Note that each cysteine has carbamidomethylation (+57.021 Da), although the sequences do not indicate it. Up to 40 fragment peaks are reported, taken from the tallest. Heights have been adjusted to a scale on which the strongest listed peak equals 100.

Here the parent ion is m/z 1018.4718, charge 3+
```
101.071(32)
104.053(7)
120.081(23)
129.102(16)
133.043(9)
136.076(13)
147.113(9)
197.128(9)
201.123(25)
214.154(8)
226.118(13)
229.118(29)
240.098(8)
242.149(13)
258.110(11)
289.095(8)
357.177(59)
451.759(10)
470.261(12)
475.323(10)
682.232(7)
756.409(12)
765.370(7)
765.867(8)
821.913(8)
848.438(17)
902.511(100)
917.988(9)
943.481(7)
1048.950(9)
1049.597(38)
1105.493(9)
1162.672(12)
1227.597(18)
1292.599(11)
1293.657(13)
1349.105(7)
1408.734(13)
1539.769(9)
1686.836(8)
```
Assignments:
147.11: y(1)+ +K
475.32: y(4)+ +SLK
902.51: y(8)+
451.76: y(8)++
1162.67: y(10)+ +LF
1408.73: y(12)+ +DM
1539.77: y(13)+ +M
1686.84: y(14)+ +F
229.12: b(2)+ +VE
357.18: b(3)+ +Q
470.26: b(4)+ +L
129.10: y(1)-H2O+
201.12: a(2)+
214.15: QL-CO internal
240.10: EQ-H2O internal
242.15: QL internal
258.11: EQ internal
289.10: CQ internal
101.07: immonium Q
104.05: immonium M
120.08: immonium F
133.04: immonium C(cam)
136.08: immonium Y
Match: VEQLCSGAAYCQFMDMLFPGCISLKK (90%)
Molecular formula: C133H209N33O39S5; Calculated mass: 3052.3989 Da; Error: -1.7 ppm; Intensity explained: 69%; Source protein: Microtubule-associated protein RP/EB family member 2 (MAPRE2, Q15555); Protein's organism: Homo sapiens; Observed mass: 3052.394 Da

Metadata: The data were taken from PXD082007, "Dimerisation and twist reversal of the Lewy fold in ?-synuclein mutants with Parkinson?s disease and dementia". Species sampled: Homo sapiens. The sample: material: brain; extract: sarkosyl-insoluble fraction; method: label-free LC-MS/MS, Q Exactive Plus. Proteolysis: trypsin. Fragmentation used: HCD.